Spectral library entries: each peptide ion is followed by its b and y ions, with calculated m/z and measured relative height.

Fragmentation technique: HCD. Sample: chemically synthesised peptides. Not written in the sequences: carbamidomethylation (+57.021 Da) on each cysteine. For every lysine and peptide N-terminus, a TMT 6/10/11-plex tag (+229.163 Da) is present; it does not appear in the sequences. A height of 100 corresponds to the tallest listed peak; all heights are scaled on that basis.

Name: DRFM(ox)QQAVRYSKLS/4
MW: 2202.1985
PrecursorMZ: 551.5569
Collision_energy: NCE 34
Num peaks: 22
106.050 6 y1
219.134 9 y2
251.153 30 b2++
324.687 6 b3++
345.197 34 b1
398.205 8 b4++
459.913 23 b9+++
462.234 11 b5++
491.798 6 y6++
526.263 21 b6++
541.332 30 y7++
561.782 36 b7++
576.392 19 y3
576.851 75 y8++
611.316 15 b8++
620.344 11 y13+++
640.880 62 y9++
648.367 6 b3
662.365 100 b12+++
663.424 19 y4
704.909 36 y10++
826.487 17 y5

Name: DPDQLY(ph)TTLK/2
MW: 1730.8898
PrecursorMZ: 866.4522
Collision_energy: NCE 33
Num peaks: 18
345.197 100 b1
376.276 33 y1
442.250 1 b2
489.360 10 y2
557.277 46 b3
590.407 8 y3
685.335 9 b4
691.455 9 y4
694.357 8 y9++
798.419 8 b5
934.485 8 y5
1041.449 3 b6
1047.569 5 y6
1142.497 1 b7
1175.627 3 y7
1243.545 1 b8
1356.629 2 b9
1387.707 21 y9

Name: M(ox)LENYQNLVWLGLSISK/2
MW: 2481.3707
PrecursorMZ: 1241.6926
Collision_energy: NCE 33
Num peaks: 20
376.276 53 y1
377.206 18 b1
463.308 70 y2
490.290 8 b2
576.392 29 y3
619.332 15 b3
663.424 58 y4
733.375 15 b4
776.508 18 y5
833.529 100 y6
896.439 17 b5
946.613 53 y7
1024.497 14 b6
1132.693 62 y8
1138.540 10 b7
1231.761 28 y9
1251.624 14 b8
1344.845 8 y10
1350.693 18 b9
1458.888 5 y11

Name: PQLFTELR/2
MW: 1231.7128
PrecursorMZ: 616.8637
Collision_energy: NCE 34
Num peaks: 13
175.119 44 y1
288.203 100 y2
417.246 1 y3
455.282 13 b2
518.293 3 y4
568.366 18 b3
665.362 6 y5
715.434 14 b4
778.446 5 y6
816.482 10 b5
906.504 2 y7
945.524 40 b6
1058.608 8 b7

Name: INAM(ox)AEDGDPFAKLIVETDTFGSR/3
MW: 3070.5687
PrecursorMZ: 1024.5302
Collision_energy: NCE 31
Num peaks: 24
175.119 4 y1
343.254 8 b1
457.297 4 b2
528.334 4 b3
567.289 21 y5
675.370 2 b4
783.363 4 y7
797.954 2 y12++
833.472 4 y13++
912.406 4 y8
917.974 4 b13++
955.533 100 y15++
974.516 6 b14++
990.476 8 b7
1011.474 8 y9
1031.058 4 b15++
1041.557 13 y17++
1080.592 4 b16++
1124.558 6 y10
1162.525 33 b9
1199.110 4 y20++
1237.642 4 y11
1253.151 4 b19++
1365.168 2 y23++

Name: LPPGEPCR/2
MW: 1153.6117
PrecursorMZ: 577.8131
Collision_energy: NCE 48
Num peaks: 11
175.119 67 y1
343.254 71 b1
358.163 10 y6++
432.202 100 y3
440.307 8 b2
561.245 6 y4
594.381 9 b4
618.266 24 y5
715.319 37 y6
723.424 7 b5
812.372 49 y7

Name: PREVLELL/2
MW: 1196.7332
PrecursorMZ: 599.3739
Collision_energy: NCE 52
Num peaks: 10
132.102 90 y1
245.186 33 y2
356.221 81 b4++
412.763 48 b5++
477.285 52 b6++
483.324 43 b2
612.367 100 b3
711.435 71 b4
824.519 33 b5
953.562 33 b6

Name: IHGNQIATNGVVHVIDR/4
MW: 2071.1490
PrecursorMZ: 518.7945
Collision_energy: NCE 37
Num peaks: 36
175.119 46 y1
240.660 33 b2++
269.171 18 b3++
290.146 8 y2
320.182 40 y5++
326.192 63 b4++
343.254 35 b1
369.716 14 y6++
390.222 100 b5++
403.230 36 y3
419.251 4 y7++
446.764 18 b6++
447.761 11 y8++
480.313 27 b2
482.282 19 b7++
502.298 57 y4
504.783 11 y9++
524.293 8 b13+++
532.806 5 b8++
537.335 15 b3
555.307 14 y10++
589.828 4 b9++
590.825 18 y11++
618.338 28 b10++
639.357 84 y5
647.367 5 y12++
651.378 30 b4
738.426 50 y6
779.436 15 b5
837.494 8 y7
892.520 5 b6
894.516 15 y8
963.557 4 b7
1008.559 8 y9
1109.606 3 y10
1180.643 2 y11

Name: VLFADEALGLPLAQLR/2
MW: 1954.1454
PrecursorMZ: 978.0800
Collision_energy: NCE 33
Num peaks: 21
175.119 27 y1
329.239 100 b1
442.323 73 b2
487.299 7 y4
589.391 40 b3
660.428 20 b4
697.436 40 y6
775.455 47 b5
867.541 27 y8
904.498 20 b6
975.535 20 b7
980.625 13 y9
1051.662 13 y10
1088.619 13 b8
1145.640 13 b9
1180.705 27 y11
1258.724 13 b10
1295.732 7 y12
1366.769 13 y13
1513.837 7 y14
1626.921 7 y15

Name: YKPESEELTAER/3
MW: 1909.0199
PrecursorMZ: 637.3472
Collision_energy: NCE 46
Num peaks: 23
175.119 100 y1
304.162 7 y2
375.199 12 y3
375.749 20 b2++
393.234 40 b1
476.246 13 y4
488.797 21 b4++
532.313 16 b5++
589.330 27 y5
596.834 51 b6++
661.356 58 b7++
717.898 7 b8++
718.373 21 y6
750.491 6 b2
759.404 10 y11++
847.416 6 y7
868.461 2 b11++
934.448 22 y8
976.587 1 b4
1063.490 5 y9
1160.543 35 y10
1192.661 2 b6
1321.704 2 b7

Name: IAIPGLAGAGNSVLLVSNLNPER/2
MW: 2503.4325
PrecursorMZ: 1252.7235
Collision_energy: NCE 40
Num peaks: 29
175.119 6 y1
343.254 36 b1
401.214 6 y3
414.291 100 b2
515.257 3 y4
527.375 40 b3
628.341 2 y5
681.450 4 b5
742.384 2 y6
794.534 3 b6
829.416 6 y7
865.571 2 b7
922.592 1 b8
928.485 4 y8
993.629 1 b9
1041.569 4 y9
1154.653 5 y10
1253.721 3 y11
1340.753 3 y12
1350.794 1 b13
1454.796 2 y13
1463.878 1 b14
1511.818 5 y14
1582.855 2 y15
1639.876 7 y16
1710.913 6 y17
1823.997 1 y18
1881.019 3 y19
1978.072 26 y20